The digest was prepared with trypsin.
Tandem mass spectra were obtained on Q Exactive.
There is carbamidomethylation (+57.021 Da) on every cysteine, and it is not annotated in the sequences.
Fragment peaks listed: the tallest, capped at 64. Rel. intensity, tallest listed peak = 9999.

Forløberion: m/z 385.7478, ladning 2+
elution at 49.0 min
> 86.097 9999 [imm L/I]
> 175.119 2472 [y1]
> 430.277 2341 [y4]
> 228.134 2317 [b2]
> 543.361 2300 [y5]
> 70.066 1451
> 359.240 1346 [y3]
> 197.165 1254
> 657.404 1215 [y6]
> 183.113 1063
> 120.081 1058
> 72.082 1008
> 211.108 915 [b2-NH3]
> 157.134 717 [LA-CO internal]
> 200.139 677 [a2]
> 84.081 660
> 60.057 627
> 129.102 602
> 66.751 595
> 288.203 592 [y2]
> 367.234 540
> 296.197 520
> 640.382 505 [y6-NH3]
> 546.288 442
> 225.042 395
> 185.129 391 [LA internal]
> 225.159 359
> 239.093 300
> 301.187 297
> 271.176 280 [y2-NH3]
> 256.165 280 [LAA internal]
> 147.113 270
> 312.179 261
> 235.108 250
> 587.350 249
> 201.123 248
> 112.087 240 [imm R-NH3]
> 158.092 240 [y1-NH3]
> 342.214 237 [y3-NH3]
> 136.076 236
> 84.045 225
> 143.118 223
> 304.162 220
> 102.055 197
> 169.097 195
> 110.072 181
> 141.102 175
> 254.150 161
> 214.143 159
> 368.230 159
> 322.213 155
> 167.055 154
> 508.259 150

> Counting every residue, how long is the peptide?
Peptide length = 7 residues.

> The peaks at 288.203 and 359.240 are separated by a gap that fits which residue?
The match is alanine (A): gap 71.037, residue mass 71.037.

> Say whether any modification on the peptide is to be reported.
None to report.

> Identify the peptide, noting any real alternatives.
* LNLAALR (very high, 99%)

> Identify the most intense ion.
The identity of the m/z 86.097 peak is imm L/I: the immonium ion of leucine or isoleucine.

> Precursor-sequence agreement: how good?
The m/z should be 385.7478 in theory, so the error is 0.0 ppm.